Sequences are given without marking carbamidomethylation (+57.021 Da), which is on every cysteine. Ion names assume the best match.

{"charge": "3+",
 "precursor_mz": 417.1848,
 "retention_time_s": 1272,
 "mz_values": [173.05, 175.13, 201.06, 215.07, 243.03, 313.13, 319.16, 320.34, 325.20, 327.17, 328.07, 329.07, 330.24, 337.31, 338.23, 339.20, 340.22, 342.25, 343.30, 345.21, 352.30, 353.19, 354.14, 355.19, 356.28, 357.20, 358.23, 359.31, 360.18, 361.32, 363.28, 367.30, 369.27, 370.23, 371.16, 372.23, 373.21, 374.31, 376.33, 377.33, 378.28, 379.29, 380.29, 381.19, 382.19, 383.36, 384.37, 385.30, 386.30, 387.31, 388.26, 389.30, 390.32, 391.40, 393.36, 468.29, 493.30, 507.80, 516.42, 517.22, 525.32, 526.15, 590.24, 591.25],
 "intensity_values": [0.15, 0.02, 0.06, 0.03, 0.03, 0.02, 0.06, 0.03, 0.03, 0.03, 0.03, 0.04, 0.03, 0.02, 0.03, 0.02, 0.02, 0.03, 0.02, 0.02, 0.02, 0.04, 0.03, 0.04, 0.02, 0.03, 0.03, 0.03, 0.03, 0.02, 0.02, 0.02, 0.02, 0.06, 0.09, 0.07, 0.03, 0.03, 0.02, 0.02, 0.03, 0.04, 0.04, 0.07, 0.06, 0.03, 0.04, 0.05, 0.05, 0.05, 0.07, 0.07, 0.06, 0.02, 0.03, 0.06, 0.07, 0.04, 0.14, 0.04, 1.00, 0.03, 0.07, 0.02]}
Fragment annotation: [(525.32, "y(9) 2+"), (173.05, "a(2)"), (516.42, "y(9)-H2O 2+"), (201.06, "b(2)"), (319.16, "y(3)"), (175.13, "y(1)")]
Sequences that fit:
1. SINNHM(+15.99)SMSGR (confidence 0.65)
2. SINNHMSM(+15.99)SGR (confidence 0.20)
The fragments leave the site open.
Measured neutral mass: 1248.533 Da

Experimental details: The sample was obtained from Trypanosoma cruzi Dm28c. Recorded for this sample: strain: Dm28c; genotype: wild type. Digestion enzyme: trypsin. MS instrument: LTQ Orbitrap XL ETD. MS2 resolution: low (0.5 m/z tolerance).